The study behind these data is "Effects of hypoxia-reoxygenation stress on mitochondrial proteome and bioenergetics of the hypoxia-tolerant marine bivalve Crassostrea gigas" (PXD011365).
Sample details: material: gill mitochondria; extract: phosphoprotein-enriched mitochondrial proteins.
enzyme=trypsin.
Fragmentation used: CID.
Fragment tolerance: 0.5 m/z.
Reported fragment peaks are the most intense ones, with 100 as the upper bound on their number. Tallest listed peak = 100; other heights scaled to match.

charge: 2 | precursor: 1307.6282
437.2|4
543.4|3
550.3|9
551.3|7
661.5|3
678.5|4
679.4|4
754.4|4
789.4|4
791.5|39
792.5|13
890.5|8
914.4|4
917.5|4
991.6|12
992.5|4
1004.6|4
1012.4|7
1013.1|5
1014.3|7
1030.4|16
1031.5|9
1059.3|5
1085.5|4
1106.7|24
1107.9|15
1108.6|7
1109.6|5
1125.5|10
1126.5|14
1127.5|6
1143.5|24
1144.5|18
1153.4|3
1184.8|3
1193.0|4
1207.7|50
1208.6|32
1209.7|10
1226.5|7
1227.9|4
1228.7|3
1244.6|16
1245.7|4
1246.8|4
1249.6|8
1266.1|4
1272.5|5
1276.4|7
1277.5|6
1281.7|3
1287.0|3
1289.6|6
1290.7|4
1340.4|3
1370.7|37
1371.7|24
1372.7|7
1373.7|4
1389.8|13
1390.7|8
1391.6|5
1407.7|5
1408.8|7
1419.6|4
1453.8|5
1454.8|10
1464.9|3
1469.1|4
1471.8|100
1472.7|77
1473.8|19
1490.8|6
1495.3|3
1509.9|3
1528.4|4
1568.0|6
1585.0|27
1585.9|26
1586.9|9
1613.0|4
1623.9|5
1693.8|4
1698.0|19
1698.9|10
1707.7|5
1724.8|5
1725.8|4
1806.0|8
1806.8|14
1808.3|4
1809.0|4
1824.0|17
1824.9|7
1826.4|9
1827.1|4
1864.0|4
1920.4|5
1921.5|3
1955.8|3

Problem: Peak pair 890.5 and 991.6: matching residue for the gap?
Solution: A residue mass of 101.0, that of threonine (T), matches the observed gap of 101.1.

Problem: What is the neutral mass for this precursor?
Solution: A neutral mass of 2613.242 Da follows from (m/z − 1.00728) × 2.

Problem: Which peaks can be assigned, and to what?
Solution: y3 +FDR (437.2), y4 +L (550.3), y5 +Q (678.5), y6 +L (791.5), y7 +V (890.5), y8 +T (991.6), y9 +D (1106.7), y10 +T (1207.7), y11 +Y (1370.7), y12 +T (1471.8), y13 +I (1585.0), y14 +L (1698.0), b7 (789.4), b8 +Q (917.5), b9 +L (1030.4), b10 +I (1143.5), b11 +T (1244.6), b12 +Y (1407.7), b15 +TDT (1724.8), b16 +V (1824.0), y12-H2O (1453.8), y12-NH3 (1454.8), b10-H2O (1125.5), b10-NH3 (1126.5), b11-H2O (1226.5), b12-H2O (1389.8), b13-H2O (1490.8), b15-NH3 (1707.7), b16-H2O (1806.0), b16-NH3 (1806.8), y6 isotope (792.5), y8 isotope (992.5), b9 isotope (1031.5), y9 isotope (1107.9), b10-NH3 isotope (1127.5), b10 isotope (1144.5), y10 isotope (1208.6), b11 isotope (1245.7), y11 isotope (1371.7), y12 isotope (1472.7), y13 isotope (1585.9), y14 isotope (1698.9), b15 isotope (1725.8), b16 isotope (1824.9)

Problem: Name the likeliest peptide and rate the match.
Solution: DNDVSEEQLITYTDTVLQLFDR (0.99)

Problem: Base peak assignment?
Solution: The signal at m/z 1471.8 corresponds to y12, namely the last 12 residues (TYTDTVLQLFDR), charge 1+.

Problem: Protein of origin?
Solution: EF-hand domain-containing protein (A0A8W8KBP2), residues 185 to 206 (other genes whose proteins hold it: 3).